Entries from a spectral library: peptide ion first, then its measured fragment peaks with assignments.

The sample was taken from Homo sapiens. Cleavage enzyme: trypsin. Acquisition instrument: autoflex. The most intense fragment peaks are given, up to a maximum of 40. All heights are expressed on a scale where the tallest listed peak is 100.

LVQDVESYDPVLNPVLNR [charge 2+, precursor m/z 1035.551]
289.163	10	y(2)+
343.161	10	int VQD
403.250	11	?
424.185	16	?
443.226	10	?
456.238	25	b(4)+
511.216	18	?
555.313	49	b(5)+
598.365	100	y(5)+
620.253	11	?
684.355	45	b(6)+
712.405	50	y(6)+
753.377	19	b(7)-H2O+
771.382	16	b(7)+
825.487	17	y(7)+
838.335	12	?
846.390	14	?
893.412	11	?
916.435	26	b(8)-H2O+
929.467	10	y(16)++
934.458	40	b(8)+
943.416	23	?
944.443	51	?
1021.610	66	y(9)+
1027.026	29	parent-NH3++
1028.954	12	?
1037.223	10	?
1037.469	11	?
1037.504	36	?
1037.533	24	?
1037.978	64	?
1045.491	11	?
1049.482	30	b(9)+
1050.485	39	b(9)+ M+1
1132.529	41	?
1136.644	26	y(10)+
1137.671	11	?
1386.728	11	y(12)+
1417.670	12	?
1516.790	10	?
ID confidence: 0.99

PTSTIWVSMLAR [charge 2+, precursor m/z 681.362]
213.158	14	?
300.135	30	?
317.167	12	?
369.173	20	b(4)-H2O+
387.184	24	b(4)+
428.194	13	?
437.223	12	?
472.277	17	a(5)+
482.256	23	b(5)-H2O+
500.273	12	b(5)+
509.761	12	?
538.270	21	?
554.842	49	?
555.836	19	?
577.306	35	y(5)+
604.309	12	?
634.384	12	?
641.405	37	?
663.854	31	?
675.420	14	?
676.375	26	y(6)+
694.321	14	?
725.933	18	?
726.440	19	?
774.405	12	?
780.958	15	?
797.500	54	?
862.456	100	y(7)+
863.492	17	?
886.453	18	?
888.456	12	?
910.565	12	?
918.460	14	?
961.536	15	?
976.555	17	?
1011.629	12	?
1076.592	19	y(9)+
1108.659	11	?
1108.684	70	?
1163.619	28	y(10)+
ID confidence: 0.99

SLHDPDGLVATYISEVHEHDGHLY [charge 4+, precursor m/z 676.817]
192.072	11	?
237.123	16	?
254.141	10	?
329.193	14	?
338.179	14	b(3)+
404.708	13	?
418.194	26	b(8)++
432.219	11	y(3)+
465.169	16	int HDPD
489.251	18	y(4)+
516.697	11	?
528.236	10	?
572.266	10	?
620.273	14	?
654.806	12	?
661.795	38	y(11)++
668.302	21	?
672.567	10	parent-NH3++++
689.948	10	?
710.348	11	?
718.326	28	y(12)++
722.310	30	b(7)+
741.326	20	y(6)+
760.358	13	?
765.407	11	?
795.369	18	?
795.887	10	?
808.393	10	?
835.344	12	?
835.396	100	b(8)+
850.387	43	y(14)++
851.922	11	?
859.916	14	?
866.473	14	?
885.906	44	y(15)++
921.458	13	?
934.464	41	b(9)+
1007.432	14	y(8)+
1007.467	17	?
1106.495	11	y(9)+
ID confidence: 0.99

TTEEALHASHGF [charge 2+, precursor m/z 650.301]
175.104	21	?
232.113	33	?
245.076	13	?
330.123	13	?
361.167	16	?
433.192	18	a(4)+
434.746	16	?
437.705	13	?
444.717	14	?
447.192	12	y(4)+
461.186	19	b(4)+
514.215	45	b(5)-H2O+
517.228	14	?
518.237	96	y(5)+
525.252	24	?
533.229	16	?
539.248	19	b(10)++
540.244	18	y(10)-H2O++
553.765	21	?
562.254	13	?
568.263	16	?
591.269	13	?
599.774	53	y(11)++
601.272	26	?
601.794	22	?
641.302	18	parent-H2O++
642.299	27	?
655.295	100	y(6)+
768.382	35	y(7)+
799.422	14	?
839.413	52	y(8)+
875.403	12	?
886.462	16	?
896.440	17	?
941.422	13	?
943.482	64	?
950.433	12	y(9)-H2O+
968.457	44	y(9)+
1042.545	34	?
1097.499	59	y(10)+
ID confidence: 0.99